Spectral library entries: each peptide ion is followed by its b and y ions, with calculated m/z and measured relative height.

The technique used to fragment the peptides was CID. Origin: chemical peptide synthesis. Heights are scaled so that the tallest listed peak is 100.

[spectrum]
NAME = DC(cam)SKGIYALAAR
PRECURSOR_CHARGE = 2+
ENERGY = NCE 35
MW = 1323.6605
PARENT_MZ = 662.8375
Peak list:
[246.1561, 3] <y2>, [276.0649, 5] <b2>, [317.1932, 5] <y3>, [331.1523, 1] <b6²⁺>, [332.6925, 1] <y6²⁺>
[363.0969, 5] <b3>, [389.2345, 1] <y7²⁺>, [430.2773, 12] <y4>, [448.2025, 2] <b8²⁺>, [481.7927, 14] <y9²⁺>
[491.1919, 6] <b4>, [501.3144, 14] <y5>, [504.7446, 3] <b9²⁺>, [525.3087, 17] <y10²⁺>, [540.2631, 13] <b10²⁺>
[548.2133, 13] <b5>, [575.7817, 5] <b11²⁺>, [605.3240, 57] <y11²⁺>, [664.3777, 1] <y6>, [777.4617, 16] <y7>
[824.3607, 6] <b7>, [834.4832, 100] <y8>, [895.3978, 4] <b8>, [962.5782, 12] <y9>, [1008.4819, 4] <b9>
[1049.6102, 14] <y10>, [1079.5190, 2] <b10>, [1150.5562, 5] <b11>, [1209.6409, 1] <y11>

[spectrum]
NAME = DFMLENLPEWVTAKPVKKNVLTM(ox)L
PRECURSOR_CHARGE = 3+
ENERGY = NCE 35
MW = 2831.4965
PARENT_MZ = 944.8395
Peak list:
[263.1026, 1] <b2>, [279.1373, 1] <y2>, [380.1850, 1] <y3>, [394.1431, 8] <b3>, [493.2690, 1] <y4>
[507.2272, 4] <b4>, [531.3230, 1] <y9²⁺>, [579.8494, 1] <y10²⁺>, [592.3375, 1] <y5>, [636.2698, 5] <b5>
[643.8969, 1] <y11²⁺>, [679.4154, 1] <y12²⁺>, [706.3804, 1] <y6>, [729.9393, 4] <y13²⁺>, [750.3127, 3] <b6>
[779.4734, 3] <y14²⁺>, [834.4753, 1] <y7>, [837.9135, 1] <b14²⁺>, [863.3968, 16] <b7>, [872.5131, 4] <y15²⁺>
[935.9741, 2] <b16²⁺>, [937.0344, 1] <y16²⁺>, [960.4495, 1] <b8>, [962.5703, 1] <y8>, [985.5608, 100] <y17²⁺>
[1000.0215, 1] <b17²⁺>, [1042.1028, 25] <y18²⁺>, [1061.6387, 1] <y9>, [1064.0690, 1] <b18²⁺>, [1158.6915, 3] <y10>
[1163.6456, 68] <y20²⁺>, [1170.6246, 1] <b20²⁺>, [1220.1876, 41] <y21²⁺>, [1227.1667, 2] <b21²⁺>, [1275.5714, 1] <b10>
[1277.6906, 4] <b22²⁺>, [1285.7079, 10] <y22²⁺>, [1286.7865, 7] <y11>, [1357.8236, 1] <y12>, [1374.6399, 1] <b11>
[1458.8712, 1] <y13>, [1475.6875, 1] <b12>, [1546.7246, 1] <b13>, [1557.9397, 1] <y14>, [1674.8196, 1] <b14>
[1744.0189, 1] <y15>, [1970.1144, 1] <y17>

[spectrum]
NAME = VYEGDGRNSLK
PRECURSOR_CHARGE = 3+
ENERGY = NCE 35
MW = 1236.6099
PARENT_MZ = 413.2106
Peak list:
[147.1128, 1] <y1>, [231.1396, 1] <y4²⁺>, [263.1390, 10] <b2>, [337.7008, 25] <y6²⁺>, [347.2289, 1] <y3>
[389.1799, 1] <b7²⁺>, [392.1816, 2] <b3>, [395.2143, 1] <y7²⁺>, [423.7250, 9] <y8²⁺>, [449.2031, 1] <b4>
[461.2718, 1] <y4>, [488.2463, 100] <y9²⁺>, [546.2595, 1] <b10²⁺>, [564.2300, 5] <b5>, [569.7780, 46] <y10²⁺>
[674.3944, 1] <y6>, [846.4428, 1] <y8>, [978.4276, 1] <b9>